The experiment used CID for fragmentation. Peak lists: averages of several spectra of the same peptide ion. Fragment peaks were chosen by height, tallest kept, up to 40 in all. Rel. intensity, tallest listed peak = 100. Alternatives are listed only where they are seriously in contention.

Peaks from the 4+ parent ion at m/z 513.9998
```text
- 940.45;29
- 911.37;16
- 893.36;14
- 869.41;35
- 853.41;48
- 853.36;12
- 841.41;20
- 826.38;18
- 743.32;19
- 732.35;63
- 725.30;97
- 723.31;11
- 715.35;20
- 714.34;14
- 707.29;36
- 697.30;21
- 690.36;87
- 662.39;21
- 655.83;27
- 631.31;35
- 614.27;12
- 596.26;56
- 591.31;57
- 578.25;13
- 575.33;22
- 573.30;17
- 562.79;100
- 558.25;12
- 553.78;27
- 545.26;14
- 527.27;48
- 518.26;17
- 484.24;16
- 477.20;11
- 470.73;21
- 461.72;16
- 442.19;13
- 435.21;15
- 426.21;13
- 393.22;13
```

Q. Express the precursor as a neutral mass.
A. The expression (m/z − 1.00728) × 4 evaluates to 2051.970 Da.

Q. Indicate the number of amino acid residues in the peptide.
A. It contains 18 residues.

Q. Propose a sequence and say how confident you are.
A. EGSKPDEWALAHTFAEHK
How sure: 99%

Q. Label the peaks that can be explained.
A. int. ALAH (393.22); y7-H2O^2+ (426.21); y7^2+ (435.21); y8-H2O^2+ (461.72); y8^2+ (470.73); y4 (484.24); y9-H2O^2+ (518.26); y9^2+ (527.27); y10-H2O^2+ (553.78); y10^2+ (562.79); b6-H2O (596.26); b6 (614.27); y5 (631.31); y11^2+ (655.83); y6-H2O (714.34); b7-H2O (725.30); y6 (732.35); b7 (743.32); y14^2+ (826.38); y7 (869.41); b8-H2O (911.37); y8 (940.45)